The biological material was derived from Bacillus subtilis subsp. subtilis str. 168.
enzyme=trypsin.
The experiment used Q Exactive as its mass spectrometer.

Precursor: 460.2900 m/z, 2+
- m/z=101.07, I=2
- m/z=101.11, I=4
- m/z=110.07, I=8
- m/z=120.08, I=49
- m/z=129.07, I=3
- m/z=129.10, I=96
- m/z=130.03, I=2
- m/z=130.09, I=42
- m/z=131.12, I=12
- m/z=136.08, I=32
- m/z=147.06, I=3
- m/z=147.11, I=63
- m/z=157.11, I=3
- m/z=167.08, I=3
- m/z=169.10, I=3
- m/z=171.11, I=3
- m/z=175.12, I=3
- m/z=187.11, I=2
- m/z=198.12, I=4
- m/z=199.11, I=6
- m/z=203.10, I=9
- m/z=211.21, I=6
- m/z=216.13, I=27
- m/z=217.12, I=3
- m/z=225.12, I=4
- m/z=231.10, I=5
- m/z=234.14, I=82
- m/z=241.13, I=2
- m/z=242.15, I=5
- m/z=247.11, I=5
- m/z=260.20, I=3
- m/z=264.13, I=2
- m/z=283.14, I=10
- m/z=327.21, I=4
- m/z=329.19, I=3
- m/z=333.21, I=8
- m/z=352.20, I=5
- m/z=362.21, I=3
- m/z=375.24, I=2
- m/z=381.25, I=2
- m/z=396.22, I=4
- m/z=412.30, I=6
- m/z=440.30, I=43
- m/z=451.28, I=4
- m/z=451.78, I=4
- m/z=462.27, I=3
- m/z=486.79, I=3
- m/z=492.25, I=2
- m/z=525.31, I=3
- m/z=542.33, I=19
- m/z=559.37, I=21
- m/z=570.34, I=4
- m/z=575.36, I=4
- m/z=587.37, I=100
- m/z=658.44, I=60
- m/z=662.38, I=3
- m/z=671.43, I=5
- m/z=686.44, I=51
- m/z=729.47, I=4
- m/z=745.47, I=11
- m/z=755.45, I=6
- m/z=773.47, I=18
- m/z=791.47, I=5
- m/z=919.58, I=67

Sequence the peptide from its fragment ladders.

With a charge of 2+, the precursor at m/z 460.2900 amounts to 918.565 Da as a neutral molecule.

The y ladder begins at 19.018 (water plus a proton) and is read from the C-terminus:
y1 147.11: +128.09 = K
y2 234.14: +87.03 = S
y3 333.21: +99.07 = V
MH+ minus the last y ion: 586.36 = residues left unassigned

b series, reading in from the N-terminus, initial value a proton (1.007):
b? 327.21: +326.20 = residues left unassigned
b? 440.30: +113.09 = L/I
b? 587.37: +147.07 = F
b? 686.44: +99.07 = V
b? 773.47: +87.03 = S
MH+ less water exceeds the last b ion by 128.09, corresponding to K

So far the sequence reads [326.20]LFVSK, with masses in place of the unread parts. I and L are not distinguished.

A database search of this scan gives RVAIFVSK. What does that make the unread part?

- RVA: calculated 326.207, observed 326.20
Total: 918.565 Da calculated, 918.565 Da from the precursor.

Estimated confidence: 0.99
What each peak is:
- y1, 147.11
- y2, 234.14
- y3, 333.21
- b3, 327.21
- b4, 440.30
- b5, 587.37
- b6, 686.44
- b7, 773.47
- y1-H2O, 129.10
- y1-NH3, 130.09
- y2-H2O, 216.13
- y2-NH3, 217.12
- y4-H2O, 462.27
- y5-H2O, 575.36
- b5-NH3, 570.34
- b7-H2O, 755.45
- a4, 412.30
- a5, 559.37
- a6, 658.44
- a7, 745.47
- precursor-H2O(2+), 451.28
- precursor-NH3(2+), 451.78
- precursor, 919.58
- internal VS-H2O, 169.10
- internal VA, 171.11
- internal VS, 187.11
- immonium K, 101.11
- immonium F, 120.08